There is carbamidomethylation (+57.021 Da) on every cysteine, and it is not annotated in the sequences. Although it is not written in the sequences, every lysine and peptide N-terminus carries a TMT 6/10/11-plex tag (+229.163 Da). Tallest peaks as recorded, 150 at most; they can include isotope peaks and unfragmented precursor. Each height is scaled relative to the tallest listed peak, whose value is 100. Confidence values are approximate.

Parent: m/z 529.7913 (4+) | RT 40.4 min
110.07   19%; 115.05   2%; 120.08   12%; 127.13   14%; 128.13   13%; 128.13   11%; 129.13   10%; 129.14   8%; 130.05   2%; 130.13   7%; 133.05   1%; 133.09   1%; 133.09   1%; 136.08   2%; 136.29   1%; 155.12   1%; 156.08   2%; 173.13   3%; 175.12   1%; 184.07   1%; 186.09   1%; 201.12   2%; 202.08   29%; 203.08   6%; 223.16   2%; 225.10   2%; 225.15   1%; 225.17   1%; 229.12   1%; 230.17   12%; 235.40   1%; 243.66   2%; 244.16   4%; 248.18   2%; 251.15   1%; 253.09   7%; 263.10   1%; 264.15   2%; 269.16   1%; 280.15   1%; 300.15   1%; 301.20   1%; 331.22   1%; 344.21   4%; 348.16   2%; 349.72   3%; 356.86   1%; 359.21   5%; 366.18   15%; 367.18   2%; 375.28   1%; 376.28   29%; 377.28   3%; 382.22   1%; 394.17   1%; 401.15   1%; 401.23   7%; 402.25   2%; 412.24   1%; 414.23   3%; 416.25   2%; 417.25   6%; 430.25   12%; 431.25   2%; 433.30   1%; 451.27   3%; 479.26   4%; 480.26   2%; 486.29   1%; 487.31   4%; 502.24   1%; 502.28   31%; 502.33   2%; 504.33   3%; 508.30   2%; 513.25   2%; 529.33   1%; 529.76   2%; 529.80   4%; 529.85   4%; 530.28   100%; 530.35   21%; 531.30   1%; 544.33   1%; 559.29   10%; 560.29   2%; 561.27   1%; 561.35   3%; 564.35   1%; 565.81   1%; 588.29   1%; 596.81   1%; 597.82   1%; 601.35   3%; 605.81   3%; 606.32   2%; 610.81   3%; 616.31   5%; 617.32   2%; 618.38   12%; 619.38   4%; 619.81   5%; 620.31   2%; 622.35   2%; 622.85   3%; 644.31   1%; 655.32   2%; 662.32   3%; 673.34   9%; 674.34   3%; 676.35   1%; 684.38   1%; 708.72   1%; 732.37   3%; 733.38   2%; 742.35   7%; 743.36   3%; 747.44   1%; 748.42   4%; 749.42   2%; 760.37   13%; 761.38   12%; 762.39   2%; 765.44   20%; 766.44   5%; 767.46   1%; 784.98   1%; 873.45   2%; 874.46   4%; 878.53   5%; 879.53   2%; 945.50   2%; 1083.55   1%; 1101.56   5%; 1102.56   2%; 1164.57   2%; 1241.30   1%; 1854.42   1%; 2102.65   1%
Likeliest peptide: Q[+0.9840]AEGGSILDHIFGGQK
Reliability: 99%
PTMs: deamidation on Q1
Chemical formula: C88[13C]8H152N22[15N]2O29
Theoretical neutral mass: 2115.1366 Da
Mass error: -0.2 ppm
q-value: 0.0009
Fragment annotation:
  376.28 y1
  765.44 y5
  110.07 imm H
  366.18 internal LDH
  127.13 tag reporter
  760.37 b6
  128.13 tag reporter
  430.25 b2
  120.08 imm F
  618.38 y4
  230.17 intact tag
  128.13 tag reporter
  559.29 b3
  129.13 tag reporter
  673.34 b5
  129.14 tag reporter
  253.09 internal DH
  130.13 tag reporter
  742.35 b6-H2O
  359.21 b1
  766.44 y5 isotope
  616.31 b4
  619.81 b10++
  878.53 y6
  1101.56 b9
  479.26 internal ILDH
  748.42 y5-NH3
  244.16 y2-NH3++
  619.38 y4 isotope
  487.31 y2-NH3
  732.37 a6
  173.13 internal SI-CO
  743.36 b6-H2O isotope
  561.35 y3
  622.85 y9++ isotope
  377.28 y1 isotope
  674.34 b5 isotope
  601.35 y4-NH3
  504.33 y2
  610.81 b10-H2O++
  622.35 y9++
  1102.56 b9 isotope
  873.45 b7
  508.30 y7++
  367.18 internal LDH isotope
  402.25 a2
  431.25 b2 isotope
  879.53 y6 isotope
  223.16 internal HI-CO
  620.31 b10++ isotope
  115.05 internal GG
  749.42 y5-NH3 isotope
  655.32 b5-H2O
  225.10 internal DH-CO
  480.26 internal ILDH isotope
  513.25 internal DHIF
  201.12 internal SI
  617.32 b4 isotope
  733.38 a6 isotope
  544.33 y3-NH3
  186.09 internal GQ
  1083.55 b9-H2O
  229.12 internal LD
  251.15 internal HI
  565.81 y8++
  676.35 b11++
  412.24 b2-H2O
  331.22 a1

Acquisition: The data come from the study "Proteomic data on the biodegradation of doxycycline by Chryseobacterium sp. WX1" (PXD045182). The sample was sourced from Chryseobacterium sp. P567. The sample: strain: WX1; material: cells; time: 24 h; medium: doxycycline degradation medium. The enzyme used for digestion was trypsin. Note that the data were acquired on Orbitrap Exploris 480 with HCD fragmentation.